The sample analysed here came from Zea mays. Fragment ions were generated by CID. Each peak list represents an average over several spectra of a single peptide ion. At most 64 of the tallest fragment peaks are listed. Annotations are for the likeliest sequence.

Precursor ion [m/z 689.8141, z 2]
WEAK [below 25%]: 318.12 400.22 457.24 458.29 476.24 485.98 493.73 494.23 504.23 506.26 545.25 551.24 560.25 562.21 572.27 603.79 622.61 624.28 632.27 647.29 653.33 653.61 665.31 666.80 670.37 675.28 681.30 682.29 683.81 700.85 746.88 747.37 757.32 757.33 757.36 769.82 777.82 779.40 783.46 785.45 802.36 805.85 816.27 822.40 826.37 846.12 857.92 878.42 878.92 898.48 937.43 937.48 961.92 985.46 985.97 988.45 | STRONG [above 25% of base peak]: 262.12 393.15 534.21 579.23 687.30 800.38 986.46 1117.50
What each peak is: b2 = 262.12, MW internal = 318.12, b3 = 393.15, y3 = 400.22, y4 = 457.24, y8^2 = 493.73, y8^2 isotope = 494.23, NMWL internal = 545.25, a4 = 551.24, b4-NH3 = 562.21, y5 = 572.27, b4 = 579.23, b5-NH3 = 675.28, parent-NH3^2 = 681.30, y6 = 687.30, y7 = 800.38, y8 = 986.46, y9 = 1117.50
Interpretation: FNMWLDDGPQR, probability 0.99